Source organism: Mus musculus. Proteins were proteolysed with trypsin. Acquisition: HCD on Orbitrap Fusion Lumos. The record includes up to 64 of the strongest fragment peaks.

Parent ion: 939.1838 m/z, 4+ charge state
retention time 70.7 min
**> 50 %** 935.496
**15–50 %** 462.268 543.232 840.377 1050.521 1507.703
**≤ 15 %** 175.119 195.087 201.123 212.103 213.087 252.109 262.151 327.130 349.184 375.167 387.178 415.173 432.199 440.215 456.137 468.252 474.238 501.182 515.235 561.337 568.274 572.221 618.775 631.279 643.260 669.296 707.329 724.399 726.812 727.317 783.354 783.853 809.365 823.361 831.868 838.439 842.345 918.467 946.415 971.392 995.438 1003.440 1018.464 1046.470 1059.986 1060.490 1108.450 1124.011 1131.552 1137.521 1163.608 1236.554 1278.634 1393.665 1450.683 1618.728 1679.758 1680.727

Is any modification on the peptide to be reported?
No reportable modification.

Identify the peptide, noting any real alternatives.
1) HGGYQPSDEHKTDLNPDNLQGGDDLDPNYVLSSR (confidence 0.99)

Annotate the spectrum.
mz,ion
175.12,y1
195.09,b2
201.12,int LS
212.10,int NP
213.09,int PD
252.11,b3
262.15,y2
327.13,int NPD
349.18,y3
375.17,int PNY
387.18,a4
415.17,b4
440.22,int DLNP
462.27,y4
468.25,y8^2+
474.24,int PNYV
515.24,a5
543.23,b5
561.34,y5
568.27,int PDNLQ
618.78,b11^2+
631.28,b17^3+
669.30,b12^2+
724.40,y6
726.81,b13^2+
727.32,b7
783.35,b14^2+
783.85,b14^2+ 13C
831.87,b15-NH3^2+
838.44,y7
840.38,b15^2+
842.35,b8
918.47,y8-NH3
935.50,y8
946.42,b17^2+
971.39,b9
1003.44,b18^2+
1050.52,y9
1059.99,b19^2+
1060.49,b19^2+ 13C
1108.45,b10
1124.01,b20^2+
1163.61,y10
1278.63,y11
1393.67,y12
1450.68,y13
1507.70,y14
1618.73,y15-NH3
1679.76,b15

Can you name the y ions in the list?
y1, y2, y3, y4, y5, y6, y7, y8, y9, y10, y11, y12, y13 and y14.